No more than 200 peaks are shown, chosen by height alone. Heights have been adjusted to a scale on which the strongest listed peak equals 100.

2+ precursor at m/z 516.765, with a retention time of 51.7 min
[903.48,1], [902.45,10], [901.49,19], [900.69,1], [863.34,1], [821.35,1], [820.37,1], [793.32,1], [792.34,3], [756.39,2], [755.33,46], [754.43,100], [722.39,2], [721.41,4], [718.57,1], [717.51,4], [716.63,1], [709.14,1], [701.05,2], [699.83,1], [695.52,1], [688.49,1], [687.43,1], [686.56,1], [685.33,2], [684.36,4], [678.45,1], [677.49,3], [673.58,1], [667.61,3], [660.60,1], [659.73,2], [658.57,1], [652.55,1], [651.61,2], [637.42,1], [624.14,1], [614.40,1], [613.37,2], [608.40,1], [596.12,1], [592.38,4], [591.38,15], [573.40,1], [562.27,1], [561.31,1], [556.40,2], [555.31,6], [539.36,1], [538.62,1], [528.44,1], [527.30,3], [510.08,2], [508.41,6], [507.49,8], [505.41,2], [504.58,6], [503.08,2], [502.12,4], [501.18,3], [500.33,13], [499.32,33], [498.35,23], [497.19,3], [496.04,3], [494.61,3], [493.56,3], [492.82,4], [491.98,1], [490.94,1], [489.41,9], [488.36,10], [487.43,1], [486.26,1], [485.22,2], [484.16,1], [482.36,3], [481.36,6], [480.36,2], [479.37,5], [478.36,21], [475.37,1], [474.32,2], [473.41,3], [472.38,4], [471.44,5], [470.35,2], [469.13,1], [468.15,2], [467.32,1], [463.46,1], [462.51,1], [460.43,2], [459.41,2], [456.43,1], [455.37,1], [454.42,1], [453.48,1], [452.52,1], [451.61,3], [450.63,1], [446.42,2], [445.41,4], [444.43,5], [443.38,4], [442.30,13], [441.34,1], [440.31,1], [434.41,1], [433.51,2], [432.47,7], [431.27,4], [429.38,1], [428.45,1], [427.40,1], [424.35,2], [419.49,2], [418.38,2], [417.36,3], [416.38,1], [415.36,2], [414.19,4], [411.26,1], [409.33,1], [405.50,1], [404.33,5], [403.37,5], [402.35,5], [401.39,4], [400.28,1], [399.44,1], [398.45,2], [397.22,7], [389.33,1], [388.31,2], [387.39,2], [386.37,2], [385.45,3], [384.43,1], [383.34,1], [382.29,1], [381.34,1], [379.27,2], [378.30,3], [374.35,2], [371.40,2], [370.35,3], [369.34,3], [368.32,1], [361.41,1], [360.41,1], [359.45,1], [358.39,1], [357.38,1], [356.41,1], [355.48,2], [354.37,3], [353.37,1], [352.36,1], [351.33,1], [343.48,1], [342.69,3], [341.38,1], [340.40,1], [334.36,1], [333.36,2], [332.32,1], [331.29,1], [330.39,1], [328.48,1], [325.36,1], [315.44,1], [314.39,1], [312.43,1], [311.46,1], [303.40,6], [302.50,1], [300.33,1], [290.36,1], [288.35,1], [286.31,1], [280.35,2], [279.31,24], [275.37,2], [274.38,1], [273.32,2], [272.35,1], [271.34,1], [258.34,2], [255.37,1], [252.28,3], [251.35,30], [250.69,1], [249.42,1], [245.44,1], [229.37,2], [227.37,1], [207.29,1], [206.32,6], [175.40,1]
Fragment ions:
y4: 478.36
y5 +I: 591.38
y6 +Y: 754.43
y7 +F: 901.49
b2 +MF: 279.31
b3 +Y: 442.30
b4 +I: 555.31
b6-H2O: 721.41
a3: 414.19
b3 M+1: 443.38
y4 M+1: 479.37
b4 M+1: 556.40
y5 M+1: 592.38
b6-H2O M+1: 722.39
y6 M+1: 755.33
y7 M+1: 902.45
Possible identities:
* MFYIPSFK | 0.95
Mods: none
Molecular formula: C52H73N9O11S
Calculated mass: 1031.5150 Da
Share of listed intensity explained: 38%
Order taken from the database: P5-K8

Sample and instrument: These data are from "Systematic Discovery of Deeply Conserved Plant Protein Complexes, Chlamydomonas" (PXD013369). Origin (species): Chlamydomonas reinhardtii. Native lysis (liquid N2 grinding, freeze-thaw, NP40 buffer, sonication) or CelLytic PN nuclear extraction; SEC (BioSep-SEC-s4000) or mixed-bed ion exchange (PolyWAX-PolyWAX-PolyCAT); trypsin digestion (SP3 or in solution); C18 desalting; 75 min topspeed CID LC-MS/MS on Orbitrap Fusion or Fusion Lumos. Sample details: run type: fraction series; material: whole cells; fraction: 50. Proteins were subjected to digestion with trypsin. Fragmentation | CID. MS2 resolution: low (0.5 m/z tolerance).